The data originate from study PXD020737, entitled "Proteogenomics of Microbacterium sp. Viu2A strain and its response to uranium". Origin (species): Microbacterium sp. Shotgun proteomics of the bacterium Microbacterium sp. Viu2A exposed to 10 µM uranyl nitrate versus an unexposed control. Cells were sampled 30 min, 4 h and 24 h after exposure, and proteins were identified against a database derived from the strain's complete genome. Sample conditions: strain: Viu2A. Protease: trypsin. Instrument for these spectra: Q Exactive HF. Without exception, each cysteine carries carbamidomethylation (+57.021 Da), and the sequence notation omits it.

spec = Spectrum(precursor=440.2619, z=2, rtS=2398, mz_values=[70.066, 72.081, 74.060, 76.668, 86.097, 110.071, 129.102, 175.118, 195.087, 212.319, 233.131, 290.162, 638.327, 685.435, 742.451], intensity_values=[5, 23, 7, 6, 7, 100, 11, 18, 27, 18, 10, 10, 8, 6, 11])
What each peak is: 175.118: y1 | 685.435: y6 | 742.451: y7 | 195.087: b2 | 290.162: b3-H2O | 72.081: immonium V | 86.097: immonium L/I | 110.071: immonium H
Peptide call: HGLQGVLR
Assignment confidence: 90%
Modifications: none
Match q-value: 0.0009
Observed mass: 878.509 Da
Order not fixed by the main ion series: L3-L7